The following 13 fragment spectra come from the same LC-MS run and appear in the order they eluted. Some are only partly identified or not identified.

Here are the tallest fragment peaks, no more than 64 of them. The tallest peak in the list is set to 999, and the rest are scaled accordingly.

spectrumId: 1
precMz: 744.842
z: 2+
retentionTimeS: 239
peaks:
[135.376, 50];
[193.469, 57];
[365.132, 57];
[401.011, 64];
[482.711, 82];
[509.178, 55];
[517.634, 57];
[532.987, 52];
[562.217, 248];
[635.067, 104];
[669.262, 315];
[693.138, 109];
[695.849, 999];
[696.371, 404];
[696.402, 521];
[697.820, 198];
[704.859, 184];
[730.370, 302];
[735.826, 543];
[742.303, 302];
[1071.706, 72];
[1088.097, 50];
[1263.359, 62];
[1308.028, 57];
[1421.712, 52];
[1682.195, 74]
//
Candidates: unknown

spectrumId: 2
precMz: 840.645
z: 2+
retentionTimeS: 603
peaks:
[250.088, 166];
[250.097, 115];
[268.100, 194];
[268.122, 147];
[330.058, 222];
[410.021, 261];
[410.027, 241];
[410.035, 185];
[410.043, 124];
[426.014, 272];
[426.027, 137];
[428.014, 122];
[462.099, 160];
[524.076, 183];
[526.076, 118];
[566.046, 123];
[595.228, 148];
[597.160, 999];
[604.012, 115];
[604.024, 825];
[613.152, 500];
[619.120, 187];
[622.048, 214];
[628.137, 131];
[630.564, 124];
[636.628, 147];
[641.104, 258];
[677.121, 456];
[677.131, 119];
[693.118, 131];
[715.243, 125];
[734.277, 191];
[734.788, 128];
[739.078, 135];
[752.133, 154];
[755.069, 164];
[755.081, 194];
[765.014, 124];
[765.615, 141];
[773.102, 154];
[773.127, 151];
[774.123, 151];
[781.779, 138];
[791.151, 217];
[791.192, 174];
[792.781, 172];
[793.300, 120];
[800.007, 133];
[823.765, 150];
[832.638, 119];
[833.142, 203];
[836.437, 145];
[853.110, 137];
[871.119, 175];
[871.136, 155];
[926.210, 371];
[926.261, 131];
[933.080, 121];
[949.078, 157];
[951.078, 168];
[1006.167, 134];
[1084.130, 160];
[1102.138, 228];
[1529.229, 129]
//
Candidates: unknown

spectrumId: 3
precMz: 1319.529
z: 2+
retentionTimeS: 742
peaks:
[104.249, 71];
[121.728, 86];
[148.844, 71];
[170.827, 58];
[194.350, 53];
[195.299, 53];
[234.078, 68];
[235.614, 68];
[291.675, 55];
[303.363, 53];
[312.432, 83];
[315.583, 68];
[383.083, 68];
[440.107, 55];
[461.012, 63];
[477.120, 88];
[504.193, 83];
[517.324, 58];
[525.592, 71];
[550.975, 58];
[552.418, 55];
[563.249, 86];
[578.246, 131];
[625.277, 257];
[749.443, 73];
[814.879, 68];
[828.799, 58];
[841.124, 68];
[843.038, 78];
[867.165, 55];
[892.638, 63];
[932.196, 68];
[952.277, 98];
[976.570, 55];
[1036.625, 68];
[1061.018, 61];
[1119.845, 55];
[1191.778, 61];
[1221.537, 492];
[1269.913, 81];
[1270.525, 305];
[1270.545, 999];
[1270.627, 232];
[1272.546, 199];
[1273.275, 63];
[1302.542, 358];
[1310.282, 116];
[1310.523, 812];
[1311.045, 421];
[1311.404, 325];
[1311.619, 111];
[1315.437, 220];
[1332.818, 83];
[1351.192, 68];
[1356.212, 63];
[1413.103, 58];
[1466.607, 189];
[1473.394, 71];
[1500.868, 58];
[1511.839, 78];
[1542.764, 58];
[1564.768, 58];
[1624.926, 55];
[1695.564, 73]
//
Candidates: not identified

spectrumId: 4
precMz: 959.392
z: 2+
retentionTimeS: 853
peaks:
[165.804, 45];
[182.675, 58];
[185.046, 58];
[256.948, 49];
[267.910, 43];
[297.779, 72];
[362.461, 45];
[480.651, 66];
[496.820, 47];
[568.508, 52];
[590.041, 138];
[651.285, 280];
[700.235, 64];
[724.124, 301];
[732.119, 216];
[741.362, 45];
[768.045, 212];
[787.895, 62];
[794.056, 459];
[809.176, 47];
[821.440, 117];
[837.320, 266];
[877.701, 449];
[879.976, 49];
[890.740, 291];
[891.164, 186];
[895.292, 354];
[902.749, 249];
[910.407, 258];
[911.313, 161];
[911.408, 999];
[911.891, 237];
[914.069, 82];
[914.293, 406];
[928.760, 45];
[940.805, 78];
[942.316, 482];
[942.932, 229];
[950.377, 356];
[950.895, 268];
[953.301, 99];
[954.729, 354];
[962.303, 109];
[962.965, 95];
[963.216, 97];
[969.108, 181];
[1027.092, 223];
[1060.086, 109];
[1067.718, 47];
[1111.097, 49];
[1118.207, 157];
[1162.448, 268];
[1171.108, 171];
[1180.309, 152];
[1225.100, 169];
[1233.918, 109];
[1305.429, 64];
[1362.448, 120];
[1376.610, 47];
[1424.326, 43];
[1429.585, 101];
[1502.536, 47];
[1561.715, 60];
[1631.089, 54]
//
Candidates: no confident match

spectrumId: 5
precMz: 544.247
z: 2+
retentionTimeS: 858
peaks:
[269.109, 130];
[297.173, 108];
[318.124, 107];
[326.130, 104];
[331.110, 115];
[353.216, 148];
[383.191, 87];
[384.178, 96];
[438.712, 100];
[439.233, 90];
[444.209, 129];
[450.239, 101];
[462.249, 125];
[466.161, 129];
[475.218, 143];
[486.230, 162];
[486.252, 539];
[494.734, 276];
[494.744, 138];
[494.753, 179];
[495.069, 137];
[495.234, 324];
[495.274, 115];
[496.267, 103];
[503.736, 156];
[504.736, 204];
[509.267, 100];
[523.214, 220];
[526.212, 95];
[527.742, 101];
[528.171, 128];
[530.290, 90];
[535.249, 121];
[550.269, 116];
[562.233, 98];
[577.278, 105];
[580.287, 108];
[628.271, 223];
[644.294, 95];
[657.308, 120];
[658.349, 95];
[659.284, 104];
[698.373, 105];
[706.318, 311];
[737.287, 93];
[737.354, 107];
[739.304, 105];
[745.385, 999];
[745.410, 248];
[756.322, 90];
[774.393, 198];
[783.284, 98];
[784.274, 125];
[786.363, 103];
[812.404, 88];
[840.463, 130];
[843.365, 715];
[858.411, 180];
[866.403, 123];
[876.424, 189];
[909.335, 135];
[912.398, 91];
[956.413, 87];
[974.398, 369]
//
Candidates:
1. IMSQSQVS[+79.9663]K: 0.85
2. IMSQS[+79.9663]QVSK: 0.15
The peaks do not settle the modification site.
Annotated peaks for the leading candidate: 438.712 [y8-H3PO4++] | 530.290 [y5-H3PO4] | 535.249 [precursor-H2O++] | 628.271 [y5] | 657.308 [b6-H2O] | 658.349 [y6-H3PO4] | 739.304 [y6-NH3] | 745.385 [y7-H3PO4] | 756.322 [y6] | 774.393 [b7] | 843.365 [y7] | 876.424 [y8-H3PO4] | 974.398 [y8]

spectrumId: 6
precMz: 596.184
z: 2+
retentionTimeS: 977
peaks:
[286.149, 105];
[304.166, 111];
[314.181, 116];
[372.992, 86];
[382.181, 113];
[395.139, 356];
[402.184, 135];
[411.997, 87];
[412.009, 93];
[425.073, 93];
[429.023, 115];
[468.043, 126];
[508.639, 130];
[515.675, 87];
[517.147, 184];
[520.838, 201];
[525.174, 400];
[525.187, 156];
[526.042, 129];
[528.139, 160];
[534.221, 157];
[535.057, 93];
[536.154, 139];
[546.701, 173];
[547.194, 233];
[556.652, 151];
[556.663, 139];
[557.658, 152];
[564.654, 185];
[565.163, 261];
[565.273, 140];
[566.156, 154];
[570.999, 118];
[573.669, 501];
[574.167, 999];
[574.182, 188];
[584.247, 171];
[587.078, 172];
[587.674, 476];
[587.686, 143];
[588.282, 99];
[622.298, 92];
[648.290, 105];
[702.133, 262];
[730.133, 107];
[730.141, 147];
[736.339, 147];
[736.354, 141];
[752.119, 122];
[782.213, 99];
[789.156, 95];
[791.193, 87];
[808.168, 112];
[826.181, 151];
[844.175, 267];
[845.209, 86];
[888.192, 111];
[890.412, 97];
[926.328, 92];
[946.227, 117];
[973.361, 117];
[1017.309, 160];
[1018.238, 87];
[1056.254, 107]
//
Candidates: none found

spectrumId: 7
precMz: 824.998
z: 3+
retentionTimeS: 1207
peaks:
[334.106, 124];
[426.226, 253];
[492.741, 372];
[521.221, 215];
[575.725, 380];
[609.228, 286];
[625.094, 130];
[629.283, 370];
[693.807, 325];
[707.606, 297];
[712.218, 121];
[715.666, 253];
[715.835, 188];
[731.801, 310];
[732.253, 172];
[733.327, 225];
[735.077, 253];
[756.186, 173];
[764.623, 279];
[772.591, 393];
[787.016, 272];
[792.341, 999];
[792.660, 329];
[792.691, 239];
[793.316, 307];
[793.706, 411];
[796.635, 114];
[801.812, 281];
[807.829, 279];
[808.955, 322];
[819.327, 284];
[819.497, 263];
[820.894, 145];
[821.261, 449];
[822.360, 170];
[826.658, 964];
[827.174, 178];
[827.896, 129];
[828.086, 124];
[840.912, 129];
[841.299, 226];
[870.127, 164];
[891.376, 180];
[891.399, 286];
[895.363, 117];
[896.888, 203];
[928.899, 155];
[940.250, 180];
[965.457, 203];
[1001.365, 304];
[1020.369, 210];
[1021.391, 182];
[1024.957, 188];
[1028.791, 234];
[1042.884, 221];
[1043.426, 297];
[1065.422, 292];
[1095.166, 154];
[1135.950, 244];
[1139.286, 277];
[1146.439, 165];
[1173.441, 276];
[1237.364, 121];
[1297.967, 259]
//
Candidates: unidentified

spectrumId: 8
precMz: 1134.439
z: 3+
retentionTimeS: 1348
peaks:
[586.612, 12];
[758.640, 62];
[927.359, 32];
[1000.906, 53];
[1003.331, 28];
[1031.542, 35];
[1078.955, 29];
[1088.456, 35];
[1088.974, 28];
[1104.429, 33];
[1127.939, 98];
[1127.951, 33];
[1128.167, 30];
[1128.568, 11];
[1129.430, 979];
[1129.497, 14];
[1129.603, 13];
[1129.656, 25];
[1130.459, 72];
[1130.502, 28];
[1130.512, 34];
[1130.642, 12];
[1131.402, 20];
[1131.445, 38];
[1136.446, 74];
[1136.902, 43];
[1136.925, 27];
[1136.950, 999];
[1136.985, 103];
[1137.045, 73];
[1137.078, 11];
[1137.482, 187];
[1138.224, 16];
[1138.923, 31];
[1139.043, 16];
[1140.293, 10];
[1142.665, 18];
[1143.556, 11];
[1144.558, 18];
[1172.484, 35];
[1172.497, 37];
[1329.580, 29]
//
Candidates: unassigned

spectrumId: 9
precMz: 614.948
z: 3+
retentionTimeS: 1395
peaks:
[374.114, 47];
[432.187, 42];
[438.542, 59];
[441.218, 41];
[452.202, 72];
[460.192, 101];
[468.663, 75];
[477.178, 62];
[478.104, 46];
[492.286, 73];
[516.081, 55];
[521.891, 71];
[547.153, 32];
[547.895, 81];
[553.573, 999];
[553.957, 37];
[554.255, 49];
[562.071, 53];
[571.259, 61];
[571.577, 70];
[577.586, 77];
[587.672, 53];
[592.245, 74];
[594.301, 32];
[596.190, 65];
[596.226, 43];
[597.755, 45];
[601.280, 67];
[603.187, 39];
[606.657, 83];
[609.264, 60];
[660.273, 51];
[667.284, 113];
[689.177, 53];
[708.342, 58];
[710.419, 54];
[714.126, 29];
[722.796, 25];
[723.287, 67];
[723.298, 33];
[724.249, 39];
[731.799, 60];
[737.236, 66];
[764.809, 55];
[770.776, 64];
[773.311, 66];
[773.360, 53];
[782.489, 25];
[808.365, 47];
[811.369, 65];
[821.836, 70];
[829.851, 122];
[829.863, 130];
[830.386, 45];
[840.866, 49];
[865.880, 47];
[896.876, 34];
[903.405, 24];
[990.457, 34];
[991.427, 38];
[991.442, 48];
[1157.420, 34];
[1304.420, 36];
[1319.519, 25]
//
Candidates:
1. IAPVENDNSY[+79.9663]DELKR: 0.90
Annotated peaks: 452.202 [y6++] | 492.286 [b5-H2O] | 553.573 [y13+++] | 609.264 [precursor-NH3+++] | 667.284 [y10++] | 722.796 [y11-H2O++] | 723.287 [y11-NH3++] | 723.298 [y11-H2O++ iso1] | 731.799 [y11++] | 829.851 [y13++] | 903.405 [y6]

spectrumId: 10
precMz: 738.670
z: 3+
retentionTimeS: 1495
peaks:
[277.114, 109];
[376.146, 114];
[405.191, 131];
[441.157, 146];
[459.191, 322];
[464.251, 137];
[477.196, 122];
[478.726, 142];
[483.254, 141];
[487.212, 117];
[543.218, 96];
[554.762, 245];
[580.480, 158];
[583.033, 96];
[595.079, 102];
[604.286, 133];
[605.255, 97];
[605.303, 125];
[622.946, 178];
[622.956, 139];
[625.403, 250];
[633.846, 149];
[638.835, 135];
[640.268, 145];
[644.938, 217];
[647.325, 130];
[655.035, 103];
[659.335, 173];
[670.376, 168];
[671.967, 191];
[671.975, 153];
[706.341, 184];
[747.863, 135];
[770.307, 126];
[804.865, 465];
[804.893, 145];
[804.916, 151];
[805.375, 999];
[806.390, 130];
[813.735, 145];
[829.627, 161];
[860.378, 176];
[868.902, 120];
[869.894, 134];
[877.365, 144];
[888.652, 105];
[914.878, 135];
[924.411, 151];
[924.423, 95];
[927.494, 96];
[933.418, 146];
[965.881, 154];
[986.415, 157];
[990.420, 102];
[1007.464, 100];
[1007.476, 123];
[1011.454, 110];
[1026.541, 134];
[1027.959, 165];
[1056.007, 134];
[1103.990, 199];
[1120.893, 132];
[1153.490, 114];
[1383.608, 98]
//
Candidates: no confident match

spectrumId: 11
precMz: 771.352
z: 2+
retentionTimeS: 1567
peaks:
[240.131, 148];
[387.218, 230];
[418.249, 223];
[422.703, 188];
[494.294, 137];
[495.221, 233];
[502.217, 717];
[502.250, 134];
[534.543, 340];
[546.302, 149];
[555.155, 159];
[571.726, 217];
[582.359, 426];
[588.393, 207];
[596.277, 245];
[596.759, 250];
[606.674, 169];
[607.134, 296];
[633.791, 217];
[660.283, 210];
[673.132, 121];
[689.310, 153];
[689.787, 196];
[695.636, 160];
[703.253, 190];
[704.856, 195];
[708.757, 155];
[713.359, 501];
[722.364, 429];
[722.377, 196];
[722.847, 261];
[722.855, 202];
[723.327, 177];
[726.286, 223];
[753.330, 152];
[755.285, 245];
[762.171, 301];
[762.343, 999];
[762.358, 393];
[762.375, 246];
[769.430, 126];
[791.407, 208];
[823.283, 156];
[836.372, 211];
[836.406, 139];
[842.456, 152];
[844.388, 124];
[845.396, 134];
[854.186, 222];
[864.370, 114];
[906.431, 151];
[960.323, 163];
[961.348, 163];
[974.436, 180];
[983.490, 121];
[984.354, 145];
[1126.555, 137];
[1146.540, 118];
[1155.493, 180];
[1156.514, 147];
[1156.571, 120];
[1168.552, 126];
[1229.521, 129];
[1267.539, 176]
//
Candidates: no reliable match

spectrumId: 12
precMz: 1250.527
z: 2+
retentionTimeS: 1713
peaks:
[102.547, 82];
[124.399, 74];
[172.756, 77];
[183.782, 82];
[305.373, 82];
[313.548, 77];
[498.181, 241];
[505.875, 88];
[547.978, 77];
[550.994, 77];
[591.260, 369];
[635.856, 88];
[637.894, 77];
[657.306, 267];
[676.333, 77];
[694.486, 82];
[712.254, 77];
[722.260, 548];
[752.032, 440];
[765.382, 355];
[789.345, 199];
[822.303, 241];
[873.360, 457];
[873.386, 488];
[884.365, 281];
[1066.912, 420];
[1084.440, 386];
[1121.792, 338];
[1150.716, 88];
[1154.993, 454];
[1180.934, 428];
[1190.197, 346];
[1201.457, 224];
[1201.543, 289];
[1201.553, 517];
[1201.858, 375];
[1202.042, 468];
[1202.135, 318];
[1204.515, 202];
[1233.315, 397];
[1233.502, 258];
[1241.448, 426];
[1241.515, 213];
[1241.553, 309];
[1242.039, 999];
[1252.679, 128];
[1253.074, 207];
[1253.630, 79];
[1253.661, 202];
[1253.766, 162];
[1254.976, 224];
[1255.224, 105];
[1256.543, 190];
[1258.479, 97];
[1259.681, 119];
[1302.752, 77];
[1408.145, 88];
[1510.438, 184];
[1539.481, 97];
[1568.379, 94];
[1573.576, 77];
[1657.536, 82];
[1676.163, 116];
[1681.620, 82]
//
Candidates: none found

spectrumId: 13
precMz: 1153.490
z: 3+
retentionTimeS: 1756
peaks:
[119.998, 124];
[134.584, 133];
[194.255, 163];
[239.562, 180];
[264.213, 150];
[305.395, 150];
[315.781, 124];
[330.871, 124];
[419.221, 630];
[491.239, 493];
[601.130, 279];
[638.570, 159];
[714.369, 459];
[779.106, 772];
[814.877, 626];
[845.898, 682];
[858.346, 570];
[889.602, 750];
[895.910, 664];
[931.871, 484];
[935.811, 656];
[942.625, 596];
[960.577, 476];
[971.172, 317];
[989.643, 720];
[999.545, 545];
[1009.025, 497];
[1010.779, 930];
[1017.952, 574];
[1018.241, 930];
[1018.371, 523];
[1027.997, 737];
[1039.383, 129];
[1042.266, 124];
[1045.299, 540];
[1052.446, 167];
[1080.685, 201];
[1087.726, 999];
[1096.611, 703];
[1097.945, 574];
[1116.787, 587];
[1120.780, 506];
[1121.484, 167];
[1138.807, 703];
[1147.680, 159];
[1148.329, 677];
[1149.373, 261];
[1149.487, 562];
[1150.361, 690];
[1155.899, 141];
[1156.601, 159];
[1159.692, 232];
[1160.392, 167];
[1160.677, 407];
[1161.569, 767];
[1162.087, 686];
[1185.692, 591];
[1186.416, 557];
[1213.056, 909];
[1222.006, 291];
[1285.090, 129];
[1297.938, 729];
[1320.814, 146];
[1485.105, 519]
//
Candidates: not identified

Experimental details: Organism(s): Homo sapiens. Conditions of this sample: strain: HEK293T; material: cell lysate; extract: TiO2 phosphopeptide enrichment. Digested with trypsin.